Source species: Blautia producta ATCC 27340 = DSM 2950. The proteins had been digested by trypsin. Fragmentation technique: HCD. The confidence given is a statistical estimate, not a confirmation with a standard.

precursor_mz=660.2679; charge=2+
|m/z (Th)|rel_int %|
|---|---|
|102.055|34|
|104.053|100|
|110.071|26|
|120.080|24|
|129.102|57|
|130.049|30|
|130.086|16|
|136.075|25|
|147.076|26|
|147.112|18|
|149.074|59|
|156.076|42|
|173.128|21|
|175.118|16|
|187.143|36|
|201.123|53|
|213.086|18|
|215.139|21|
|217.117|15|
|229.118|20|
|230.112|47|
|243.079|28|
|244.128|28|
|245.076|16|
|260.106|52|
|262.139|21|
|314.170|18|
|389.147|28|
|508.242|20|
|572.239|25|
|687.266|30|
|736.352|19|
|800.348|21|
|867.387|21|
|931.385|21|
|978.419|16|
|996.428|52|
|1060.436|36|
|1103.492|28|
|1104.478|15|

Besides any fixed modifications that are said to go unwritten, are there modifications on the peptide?
Yes. Modification(s): oxidation on M8.

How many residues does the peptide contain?
10 residues long.

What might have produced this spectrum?
MQEMLDYM(ox)DK, probability 99%

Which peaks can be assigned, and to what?
  147.112 y1
  262.139 y2
  572.239 y4
  687.266 y5
  800.348 y6
  931.385 y7
  1060.436 y8
  260.106 b2
  389.147 b3
  129.102 y1-H2O
  130.086 y1-NH3
  244.128 y2-H2O
  508.242 y4-CH4SO
  736.352 y6-CH4SO
  867.387 y7-CH4SO
  996.428 y8-CH4SO
  243.079 b2-NH3
  102.055 Imm-E
  104.053 Imm-M
  136.075 Imm-Y